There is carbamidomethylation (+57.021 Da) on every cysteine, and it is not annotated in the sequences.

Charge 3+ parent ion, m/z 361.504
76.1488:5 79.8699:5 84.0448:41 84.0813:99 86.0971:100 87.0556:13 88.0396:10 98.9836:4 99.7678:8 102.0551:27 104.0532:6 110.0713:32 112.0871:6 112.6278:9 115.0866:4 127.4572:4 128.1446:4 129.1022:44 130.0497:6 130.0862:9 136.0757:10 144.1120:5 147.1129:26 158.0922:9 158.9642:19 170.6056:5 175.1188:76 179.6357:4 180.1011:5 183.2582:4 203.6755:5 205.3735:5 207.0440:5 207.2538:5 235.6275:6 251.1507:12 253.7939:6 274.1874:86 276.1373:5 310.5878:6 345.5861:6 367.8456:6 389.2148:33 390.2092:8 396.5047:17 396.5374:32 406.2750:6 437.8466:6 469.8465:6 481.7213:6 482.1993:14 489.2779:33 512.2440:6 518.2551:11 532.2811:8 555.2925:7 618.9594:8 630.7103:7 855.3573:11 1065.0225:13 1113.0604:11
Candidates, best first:
#1 KM[Oxidation]MGTEDVR: 80%
#2 KMM[Oxidation]GTEDVR: 15%
Same sequence; the site is what is uncertain.
Protein: Large ribosomal subunit protein eL31 (G4LWK0)
Measured neutral mass: 1081.490 Da
Peak annotations for the leading candidate:
84.0813	Imm-K-NH3
274.1874	y2
175.1188	y1
84.0448	Imm-E-H2O
389.2148	y3
102.0551	Imm-E
518.2551	y4
88.0396	Imm-D
158.0922	y1-NH3
104.0532	Imm-M
112.0871	Imm-R-NH3
276.1373	b2

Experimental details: Organism: Schistosoma mansoni. Experimental condition: material: esophageal fragment; time: adult, 45 days after mouse infection. Protein digestion was performed with trypsin.